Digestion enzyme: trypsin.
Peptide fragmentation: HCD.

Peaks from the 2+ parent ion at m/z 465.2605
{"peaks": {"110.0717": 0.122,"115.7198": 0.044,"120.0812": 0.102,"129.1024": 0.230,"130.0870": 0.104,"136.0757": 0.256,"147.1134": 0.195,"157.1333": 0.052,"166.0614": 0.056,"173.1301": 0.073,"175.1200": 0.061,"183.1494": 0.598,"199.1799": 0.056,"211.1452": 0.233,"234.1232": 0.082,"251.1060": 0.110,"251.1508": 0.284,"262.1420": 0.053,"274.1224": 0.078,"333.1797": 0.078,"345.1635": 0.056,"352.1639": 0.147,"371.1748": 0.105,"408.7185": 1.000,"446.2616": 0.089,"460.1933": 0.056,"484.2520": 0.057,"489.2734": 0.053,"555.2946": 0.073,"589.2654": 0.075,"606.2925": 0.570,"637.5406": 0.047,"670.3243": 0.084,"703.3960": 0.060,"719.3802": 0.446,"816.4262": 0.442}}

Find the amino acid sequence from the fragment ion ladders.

A neutral mass of 928.506 Da follows from the precursor at m/z 465.2605 with charge 2+.

y ladder (C-terminus first), start = water + proton (19.018):
y1 147.1134: +128.0956 = K
y2 262.1420: +115.0286 = D
y3 333.1797: +71.0377 = A
y4 446.2616: +113.0819 = L/I
y5 606.2925: +160.0309 = C(+57.02)
y6 719.3802: +113.0877 = L/I
y7 816.4262: +97.0460 = P
Spacing between the final y ion and MH+: 113.09 = L/I

b ladder from the N-terminus, baseline proton = 1.007:
b2 211.1452: +210.1379 = possibly L/I + P (order not shown)
b4 484.2520: +273.1068 = possibly C(+57.02) + L/I, or S + W (order not shown)

The spectrum is assigned to LPIC(cam)LADK, calculated mass 928.505 Da. Note that the steps do not separate L from I.

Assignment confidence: 99%
Fragment annotation: 129.1024 (y1-H2O+); 130.0870 (y1-NH3+); 147.1134 (y1+); 183.1494 (a2+); 211.1452 (b2+); 262.1420 (y2+); 274.1224 (IC(cam) internal); 333.1797 (y3+); 371.1748 (PIC(cam) internal); 408.7185 (y7++); 446.2616 (y4+); 484.2520 (b4+); 555.2946 (PIC(cam)LA internal); 589.2654 (y5-NH3+); 606.2925 (y5+); 670.3243 (PIC(cam)LAD internal); 719.3802 (y6+); 816.4262 (y7+)